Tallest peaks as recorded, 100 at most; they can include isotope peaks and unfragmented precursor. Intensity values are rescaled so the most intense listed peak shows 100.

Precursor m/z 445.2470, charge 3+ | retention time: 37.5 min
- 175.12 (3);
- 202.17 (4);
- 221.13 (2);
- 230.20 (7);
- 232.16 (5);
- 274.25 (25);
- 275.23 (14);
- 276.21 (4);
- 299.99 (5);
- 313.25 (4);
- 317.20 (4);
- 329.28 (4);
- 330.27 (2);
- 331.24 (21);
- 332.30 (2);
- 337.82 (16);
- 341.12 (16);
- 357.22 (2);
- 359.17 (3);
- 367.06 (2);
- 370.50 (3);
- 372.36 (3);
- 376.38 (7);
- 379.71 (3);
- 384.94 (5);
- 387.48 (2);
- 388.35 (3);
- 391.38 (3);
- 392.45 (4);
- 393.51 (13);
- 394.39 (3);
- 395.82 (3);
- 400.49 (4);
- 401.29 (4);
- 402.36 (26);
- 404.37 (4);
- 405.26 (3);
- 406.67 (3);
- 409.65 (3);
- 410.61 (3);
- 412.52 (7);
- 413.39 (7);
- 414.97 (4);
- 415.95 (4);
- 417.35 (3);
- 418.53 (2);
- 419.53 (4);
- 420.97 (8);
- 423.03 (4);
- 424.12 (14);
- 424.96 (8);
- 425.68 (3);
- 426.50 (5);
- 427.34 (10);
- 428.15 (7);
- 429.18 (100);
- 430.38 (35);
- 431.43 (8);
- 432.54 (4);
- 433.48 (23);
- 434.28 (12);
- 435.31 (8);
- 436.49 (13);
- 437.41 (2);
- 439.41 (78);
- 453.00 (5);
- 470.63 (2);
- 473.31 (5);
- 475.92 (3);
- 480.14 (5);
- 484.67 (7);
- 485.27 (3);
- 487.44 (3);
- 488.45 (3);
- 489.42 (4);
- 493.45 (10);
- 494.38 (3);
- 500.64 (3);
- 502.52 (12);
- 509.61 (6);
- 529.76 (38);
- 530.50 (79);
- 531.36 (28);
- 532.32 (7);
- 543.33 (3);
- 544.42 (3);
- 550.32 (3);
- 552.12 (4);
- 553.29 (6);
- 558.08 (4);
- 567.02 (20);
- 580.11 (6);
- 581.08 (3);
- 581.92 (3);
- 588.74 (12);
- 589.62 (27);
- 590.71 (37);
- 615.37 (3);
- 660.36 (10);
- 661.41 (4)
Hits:
1. SNDK(tmt)ETVVGR: 99%
Theoretical neutral mass: 1332.7200 Da
Bond coverage: 7 of 9
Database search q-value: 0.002
From protein: Cation-dependent mannose-6-phosphate receptor (M6pr, P24668)
Organism: Mus musculus
Precursor neutral mass: 1332.719 Da
Peak labels:
y1 175.12
b2 202.17
y2 232.16
b3 317.20
y3 331.24
b4 2+ 337.82
b5 2+ 402.36
parent-H2O 3+ 439.41
b7-H2O 2+ 493.45
b7 2+ 502.52
y8 2+ 567.02
y6 660.36
y6 isotope 661.41

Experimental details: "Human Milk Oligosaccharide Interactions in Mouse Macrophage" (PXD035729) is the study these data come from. Source organism: Mus musculus. Recorded for this sample: strain: RAW 264.7; material: macrophage cells; extract: streptavidin enrichment of probe-crosslinked proteins. Digested with trypsin. Spectra were acquired by CID fragmentation. The fragment scans are low resolution (about ±0.5 m/z).